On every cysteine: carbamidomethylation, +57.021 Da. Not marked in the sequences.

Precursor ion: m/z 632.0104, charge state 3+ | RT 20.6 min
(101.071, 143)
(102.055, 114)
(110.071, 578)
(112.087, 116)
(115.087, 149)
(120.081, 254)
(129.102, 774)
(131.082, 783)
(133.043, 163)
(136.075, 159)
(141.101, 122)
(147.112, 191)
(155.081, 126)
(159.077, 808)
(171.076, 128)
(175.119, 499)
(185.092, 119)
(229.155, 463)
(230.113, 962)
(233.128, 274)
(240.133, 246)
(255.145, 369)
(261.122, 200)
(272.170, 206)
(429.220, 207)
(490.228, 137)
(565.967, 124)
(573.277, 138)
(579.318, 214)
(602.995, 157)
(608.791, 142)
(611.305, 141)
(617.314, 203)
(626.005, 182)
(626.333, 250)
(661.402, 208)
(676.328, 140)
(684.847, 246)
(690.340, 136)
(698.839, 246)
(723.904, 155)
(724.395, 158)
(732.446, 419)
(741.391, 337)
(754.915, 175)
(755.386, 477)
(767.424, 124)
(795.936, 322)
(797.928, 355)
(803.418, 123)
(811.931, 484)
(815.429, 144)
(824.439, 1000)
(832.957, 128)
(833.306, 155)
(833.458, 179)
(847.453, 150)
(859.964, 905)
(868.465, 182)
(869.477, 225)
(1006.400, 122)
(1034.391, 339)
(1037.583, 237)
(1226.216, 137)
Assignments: y1 = 175.12; y2 = 272.17; y5 = 661.40; y6 = 732.45; y9 = 1037.58; y16++ = 832.96; y17++ = 868.47; y17+++ = 579.32; y18+++ = 603.00; b2 = 159.08; b3 = 230.11; b10++ = 429.22; b14++ = 617.31; b15++ = 698.84; b16++ = 755.39; b17++ = 811.93; y2-NH3 = 255.15; y13-NH3++ = 723.90; y14-NH3++ = 767.42; y15-NH3++ = 795.94; y16-NH3++ = 824.44; y17-NH3++ = 859.96; b13-NH3++ = 573.28; b14-NH3++ = 608.79; b15-NH3++ = 690.34; b17-NH3++ = 803.42; a2 = 131.08; precursor-H2O+++ = 626.01; precursor-NH3+++ = 626.33; imm. H = 110.07; imm. R-NH3 = 112.09; imm. Y = 136.08; y16++ 13C = 833.46
Sequence: SAAGGSGGRRPAHAYLLPR (firm)
Mods: none
Formula: C81H132N30O23
Matched intensity: 63%
Observed mass: 1893.009 Da
Residues the ladder does not order: G4-R10, P11-H13

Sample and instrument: Sample details: run type: standard. Dissociation method: HCD. Sample: chemically synthesised peptides.